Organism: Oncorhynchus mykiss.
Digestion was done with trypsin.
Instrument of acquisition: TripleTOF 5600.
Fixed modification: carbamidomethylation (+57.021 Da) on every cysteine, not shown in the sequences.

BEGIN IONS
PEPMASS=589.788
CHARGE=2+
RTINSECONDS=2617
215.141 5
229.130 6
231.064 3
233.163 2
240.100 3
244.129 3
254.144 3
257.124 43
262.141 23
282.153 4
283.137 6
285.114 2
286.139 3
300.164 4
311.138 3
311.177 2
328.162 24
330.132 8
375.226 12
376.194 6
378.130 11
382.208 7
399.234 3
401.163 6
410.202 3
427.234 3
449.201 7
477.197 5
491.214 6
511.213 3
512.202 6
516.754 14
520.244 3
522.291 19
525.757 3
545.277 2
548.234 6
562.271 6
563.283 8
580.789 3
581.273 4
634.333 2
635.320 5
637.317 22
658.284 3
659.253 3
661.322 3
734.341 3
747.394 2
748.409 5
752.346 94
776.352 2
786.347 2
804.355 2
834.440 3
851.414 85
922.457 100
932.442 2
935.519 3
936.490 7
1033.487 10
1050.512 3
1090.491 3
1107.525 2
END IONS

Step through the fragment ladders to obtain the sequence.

The precursor at m/z 589.788, charge 2+, has a neutral mass of 1177.561 Da.

y ladder, read from the C-terminal end, beginning with water plus a proton (19.018):
y2 262.141: +243.123 = a gap, perhaps D + K, or R + S
y3 375.226: +113.085 = L/I
y4 522.291: +147.065 = F
y5 637.317: +115.026 = D
y6 752.346: +115.029 = D
y7 851.414: +99.068 = V
y8 922.457: +71.043 = A
y9 1050.512: +128.055 = Q
y10 1107.525: +57.013 = G
MH+ - last y ion: 71.04 = A

Start at 1.007 (a proton) and follow the b series from the N-terminus:
b ion 257.124: +256.117 = perhaps Q + Q
b ion 328.162: +71.038 = A
b ion 427.234: +99.072 = V
b ion 804.355: +377.121 = a stretch of undetermined residues
MH+ minus water minus the last b ion: 356.20 = a stretch of undetermined residues

Sequence with mass gaps: AGQAVDDFL(243.123 Da). L stands for leucine or isoleucine, which have the same mass.

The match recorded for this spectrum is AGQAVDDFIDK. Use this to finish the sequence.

DK accounts for the 243.123 gap (calc. 243.122).
Calculated mass 1177.562 Da; observed 1177.561 Da.

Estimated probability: 99%
Peaks accounted for: 229.130 a3; 240.100 b3-NH3; 244.129 y2-H2O; 257.124 b3; 262.141 y2; 286.139 internal AVD; 311.138 b4-NH3; 328.162 b4; 330.132 internal VDD; 375.226 y3; 378.130 internal DDF; 399.234 a5; 410.202 b5-NH3; 427.234 b5; 477.197 internal VDDF; 491.214 internal DDFI; 516.754 y9-H2O++; 522.291 y4; 525.757 y9++; 580.789 precursor-H2O++; 581.273 precursor-NH3++; 637.317 y5; 734.341 y6-H2O; 752.346 y6; 786.347 b8-H2O; 804.355 b8; 851.414 y7; 922.457 y8; 1033.487 y9-NH3; 1050.512 y9; 1090.491 y10-NH3; 1107.525 y10